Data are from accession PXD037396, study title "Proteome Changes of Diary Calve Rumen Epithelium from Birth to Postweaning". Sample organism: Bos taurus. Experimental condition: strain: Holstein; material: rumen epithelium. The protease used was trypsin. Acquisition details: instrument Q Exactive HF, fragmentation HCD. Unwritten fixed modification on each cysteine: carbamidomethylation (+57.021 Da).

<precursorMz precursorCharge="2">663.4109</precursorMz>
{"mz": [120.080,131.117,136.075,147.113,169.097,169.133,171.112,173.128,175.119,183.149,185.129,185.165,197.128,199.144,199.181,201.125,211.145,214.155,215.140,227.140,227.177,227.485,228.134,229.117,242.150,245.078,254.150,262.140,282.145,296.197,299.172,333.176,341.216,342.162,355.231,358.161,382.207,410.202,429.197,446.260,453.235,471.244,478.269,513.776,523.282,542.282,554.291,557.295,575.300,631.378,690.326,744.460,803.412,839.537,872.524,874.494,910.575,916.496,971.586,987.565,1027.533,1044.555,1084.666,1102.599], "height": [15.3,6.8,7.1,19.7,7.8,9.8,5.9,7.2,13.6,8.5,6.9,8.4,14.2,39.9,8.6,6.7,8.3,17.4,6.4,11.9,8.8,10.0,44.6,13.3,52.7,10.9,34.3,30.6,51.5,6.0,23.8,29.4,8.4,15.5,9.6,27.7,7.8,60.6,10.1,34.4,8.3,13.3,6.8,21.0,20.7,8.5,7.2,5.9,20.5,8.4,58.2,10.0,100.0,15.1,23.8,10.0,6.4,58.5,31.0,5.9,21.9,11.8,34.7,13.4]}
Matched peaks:
b2 242.150
y9 1084.666
y8 971.586
y7 872.524
a2 214.155
y1 175.119
y6 744.460
b3 355.231
y5 631.378
Top hit: IQIVQLLETLR
Assignment confidence: near certain
Other candidates: none found
PTMs: none | Molecular formula: C60H108N16O17 | Precursor error: -0.4 ppm | Share of listed intensity explained: 16% | Backbone bonds with an ion: 6 of 10 | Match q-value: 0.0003 | Protein match: Beta-1,3-glucosyltransferase (B3GLCT, A0AAA9TL60) | Position in protein: 138-148 | Observed mass: 1324.807 Da